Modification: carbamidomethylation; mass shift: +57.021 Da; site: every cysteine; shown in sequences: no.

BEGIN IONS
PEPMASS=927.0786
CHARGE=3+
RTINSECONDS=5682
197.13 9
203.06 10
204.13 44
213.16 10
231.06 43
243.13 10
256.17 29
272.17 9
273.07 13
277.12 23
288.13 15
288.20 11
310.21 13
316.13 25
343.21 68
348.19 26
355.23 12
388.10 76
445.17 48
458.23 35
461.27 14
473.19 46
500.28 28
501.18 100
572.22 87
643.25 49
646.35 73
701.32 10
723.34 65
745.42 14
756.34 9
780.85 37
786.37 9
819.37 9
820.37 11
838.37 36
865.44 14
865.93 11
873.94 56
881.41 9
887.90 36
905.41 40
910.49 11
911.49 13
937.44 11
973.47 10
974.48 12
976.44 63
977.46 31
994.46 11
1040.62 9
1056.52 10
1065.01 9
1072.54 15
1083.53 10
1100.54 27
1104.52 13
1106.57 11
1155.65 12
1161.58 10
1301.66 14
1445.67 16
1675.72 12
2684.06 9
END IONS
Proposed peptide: [Acetyl]-DDDIAALVVDNGSGMCKAGFAGDDAPR (prob. 99%)
Calculated monoisotopic mass: 2778.2225 Da; Explained intensity: 41%; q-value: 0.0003; Order not fixed by the main ion series: D1-D2, V8-C16, G19-F20, A21-D23, P26-R27
Interpreted peaks: int IAA (256.17), y2 (272.17), b2 (273.07), y3 (343.21), int AALV (355.23), b3 (388.10), y4 (458.23), a4 (473.19), b4 (501.18), b5 (572.22), b6 (643.25), y7 (701.32), b7 (756.34), y9 (905.41), y10 (976.44), y11 (1104.52), b16 (1675.72)

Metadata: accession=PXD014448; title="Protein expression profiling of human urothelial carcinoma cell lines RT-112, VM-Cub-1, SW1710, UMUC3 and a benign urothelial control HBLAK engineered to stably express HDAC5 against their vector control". Sampled organism(s): Homo sapiens. Sample details: strain: HBLAK; material: cultured cells; genotype: empty vector control; health: benign urothelial; medium: CnT-Prime epithelial culture medium. Peptides were generated by digestion with trypsin. Measured on Q Exactive (HCD).